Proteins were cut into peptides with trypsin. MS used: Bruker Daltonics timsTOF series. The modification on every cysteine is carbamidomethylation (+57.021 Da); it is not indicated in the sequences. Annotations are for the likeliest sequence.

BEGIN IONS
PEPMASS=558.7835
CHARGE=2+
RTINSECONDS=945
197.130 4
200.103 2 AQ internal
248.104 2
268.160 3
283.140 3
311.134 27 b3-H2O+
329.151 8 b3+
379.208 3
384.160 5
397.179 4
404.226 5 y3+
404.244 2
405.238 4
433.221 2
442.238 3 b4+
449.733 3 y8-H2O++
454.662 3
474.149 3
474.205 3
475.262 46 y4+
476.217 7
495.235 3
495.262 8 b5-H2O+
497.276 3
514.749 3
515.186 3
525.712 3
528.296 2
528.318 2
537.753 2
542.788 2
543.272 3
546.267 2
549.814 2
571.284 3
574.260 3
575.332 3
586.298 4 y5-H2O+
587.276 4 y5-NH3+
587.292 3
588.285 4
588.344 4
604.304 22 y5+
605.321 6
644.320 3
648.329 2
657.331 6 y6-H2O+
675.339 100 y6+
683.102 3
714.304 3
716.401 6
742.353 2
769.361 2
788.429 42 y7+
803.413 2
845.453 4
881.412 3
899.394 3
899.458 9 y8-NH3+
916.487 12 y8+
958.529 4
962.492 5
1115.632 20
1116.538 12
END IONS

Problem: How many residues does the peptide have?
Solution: Residue count: 10.

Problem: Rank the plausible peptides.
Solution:
- EAQLAEAQTR: 0.99

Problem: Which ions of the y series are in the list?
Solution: y3, y4, y5, y6, y7 and y8.

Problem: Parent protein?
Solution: Protein GrpE (grpE, Q7ABI1, Escherichia coli), residues 48 to 57.

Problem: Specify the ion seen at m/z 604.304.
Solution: The peak at m/z 604.304 is y5+: the last 5 residues (EAQTR), charge 1+.